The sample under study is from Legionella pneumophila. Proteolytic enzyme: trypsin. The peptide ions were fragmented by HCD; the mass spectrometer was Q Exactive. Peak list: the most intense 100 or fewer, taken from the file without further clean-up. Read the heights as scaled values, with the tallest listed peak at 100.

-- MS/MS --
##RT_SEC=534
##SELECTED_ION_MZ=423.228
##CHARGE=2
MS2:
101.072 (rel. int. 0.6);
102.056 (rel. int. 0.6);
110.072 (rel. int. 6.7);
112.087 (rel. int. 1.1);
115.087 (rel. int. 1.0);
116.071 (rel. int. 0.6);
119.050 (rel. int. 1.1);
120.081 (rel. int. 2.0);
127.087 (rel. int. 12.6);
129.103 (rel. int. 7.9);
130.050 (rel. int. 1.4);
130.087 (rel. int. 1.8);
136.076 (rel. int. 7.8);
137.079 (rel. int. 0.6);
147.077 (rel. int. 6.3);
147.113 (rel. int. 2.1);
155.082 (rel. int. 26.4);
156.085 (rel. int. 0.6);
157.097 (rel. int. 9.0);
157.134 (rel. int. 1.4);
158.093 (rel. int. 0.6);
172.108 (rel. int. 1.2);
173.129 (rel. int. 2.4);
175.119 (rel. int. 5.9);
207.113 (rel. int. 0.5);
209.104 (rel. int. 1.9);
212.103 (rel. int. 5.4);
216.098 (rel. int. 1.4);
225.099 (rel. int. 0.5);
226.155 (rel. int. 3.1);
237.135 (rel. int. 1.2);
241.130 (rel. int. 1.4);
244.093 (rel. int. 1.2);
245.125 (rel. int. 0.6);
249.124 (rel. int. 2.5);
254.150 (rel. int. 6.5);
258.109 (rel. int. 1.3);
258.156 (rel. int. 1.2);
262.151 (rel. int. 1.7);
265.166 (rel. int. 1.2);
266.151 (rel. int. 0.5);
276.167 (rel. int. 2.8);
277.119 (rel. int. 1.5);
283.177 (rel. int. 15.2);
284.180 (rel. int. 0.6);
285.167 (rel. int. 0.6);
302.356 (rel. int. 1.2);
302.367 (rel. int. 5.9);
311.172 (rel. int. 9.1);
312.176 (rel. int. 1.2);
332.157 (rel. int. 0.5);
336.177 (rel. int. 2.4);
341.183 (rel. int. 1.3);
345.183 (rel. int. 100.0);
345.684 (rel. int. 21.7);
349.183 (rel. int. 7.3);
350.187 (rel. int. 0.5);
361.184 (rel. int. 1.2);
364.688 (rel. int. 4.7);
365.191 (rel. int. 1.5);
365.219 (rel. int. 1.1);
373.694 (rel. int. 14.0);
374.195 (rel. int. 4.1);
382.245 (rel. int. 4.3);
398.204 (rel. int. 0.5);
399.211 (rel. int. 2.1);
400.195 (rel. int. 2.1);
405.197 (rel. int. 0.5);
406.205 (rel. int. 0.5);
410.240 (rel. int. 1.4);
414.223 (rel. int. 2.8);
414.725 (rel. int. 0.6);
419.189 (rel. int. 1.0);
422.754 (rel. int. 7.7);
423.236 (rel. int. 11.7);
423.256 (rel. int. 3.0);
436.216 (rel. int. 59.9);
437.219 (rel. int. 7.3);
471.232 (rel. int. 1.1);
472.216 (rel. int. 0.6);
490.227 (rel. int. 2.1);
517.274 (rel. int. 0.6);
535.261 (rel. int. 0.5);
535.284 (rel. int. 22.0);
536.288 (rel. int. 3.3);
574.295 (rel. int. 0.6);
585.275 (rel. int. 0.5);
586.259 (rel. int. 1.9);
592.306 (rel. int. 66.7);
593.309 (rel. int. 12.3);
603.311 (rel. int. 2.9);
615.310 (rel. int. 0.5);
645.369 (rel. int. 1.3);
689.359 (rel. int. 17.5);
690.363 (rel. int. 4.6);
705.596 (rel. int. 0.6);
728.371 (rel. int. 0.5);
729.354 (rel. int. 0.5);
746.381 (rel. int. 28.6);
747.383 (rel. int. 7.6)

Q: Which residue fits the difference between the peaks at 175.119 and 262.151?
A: The spacing comes out at 87.032. That corresponds to serine (S), residue mass 87.032.

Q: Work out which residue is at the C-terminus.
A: Arginine, written R.

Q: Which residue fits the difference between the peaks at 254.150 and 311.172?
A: It works out to 57.022, which fits glycine (G) (residue mass 57.021).

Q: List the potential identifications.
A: VGPGVSSSR - 99%

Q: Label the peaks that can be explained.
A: 175.119 y1, 262.151 y2, 349.183 y3, 436.216 y4, 535.284 y5, 592.306 y6, 689.359 y7, 345.183 y7^2+, 746.381 y8, 373.694 y8^2+, 157.097 b2, 254.150 b3, 311.172 b4, 410.240 b5, 158.093 y1-NH3, 245.125 y2-NH3, 332.157 y3-NH3, 419.189 y4-NH3, 517.274 y5-H2O, 574.295 y6-H2O, 336.177 y7-H2O^2+, 728.371 y8-H2O, 729.354 y8-NH3, 364.688 y8-H2O^2+, 129.103 a2, 226.155 a3, 283.177 a4, 382.245 a5, 414.223 prec-H2O^2+, 127.087 internal GP-CO, 155.082 internal GP, 212.103 internal GPG, 341.183 internal PGVS, 112.087 immonium R-NH3, 156.085 internal GP isotope, 284.180 a4 isotope, 312.176 b4 isotope, 345.684 y7^2+ isotope, 350.187 y3 isotope, 365.191 y8-H2O^2+ isotope, 374.195 y8^2+ isotope, 414.725 prec-H2O^2+ isotope, 437.219 y4 isotope, 536.288 y5 isotope, 593.309 y6 isotope, 690.363 y7 isotope, 747.383 y8 isotope

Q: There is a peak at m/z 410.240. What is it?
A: m/z 410.240 is assigned as b5, that is, the first 5 residues (VGPGV), charge 1+.

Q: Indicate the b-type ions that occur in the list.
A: b2, b3, b4 and b5.

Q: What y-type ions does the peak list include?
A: y1, y2, y3, y4, y5, y6, y7 and y8.

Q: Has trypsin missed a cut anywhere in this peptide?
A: No missed cleavages.